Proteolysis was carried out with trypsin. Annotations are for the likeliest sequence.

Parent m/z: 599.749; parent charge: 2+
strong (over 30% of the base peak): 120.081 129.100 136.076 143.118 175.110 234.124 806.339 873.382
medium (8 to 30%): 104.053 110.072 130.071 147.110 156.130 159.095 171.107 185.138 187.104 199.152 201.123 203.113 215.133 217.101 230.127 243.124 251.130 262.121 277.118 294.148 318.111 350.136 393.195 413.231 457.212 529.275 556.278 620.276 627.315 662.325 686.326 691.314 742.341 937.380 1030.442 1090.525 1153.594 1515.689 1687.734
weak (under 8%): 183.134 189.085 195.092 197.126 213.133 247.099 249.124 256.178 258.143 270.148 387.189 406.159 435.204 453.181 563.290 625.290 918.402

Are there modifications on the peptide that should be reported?
Yes, the peptide carries oxidation on M8.

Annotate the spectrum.
294.148 is y2, 457.212 is y3, 620.276 is y4, 691.314 is y5, 806.339 is y6, 937.380 is y7, 262.121 is b2, 277.118 is y2-NH3, 556.278 is y4-CH4SO, 627.315 is y5-CH4SO, 742.341 is y6-CH4SO, 873.382 is y7-CH4SO, 234.124 is a2, 318.111 is int MDA, 350.136 is int DAY, 104.053 is imm(M), 120.081 is imm(F), 136.076 is imm(Y)

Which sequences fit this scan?
NFMDAYYM[Oxidation]K - very strong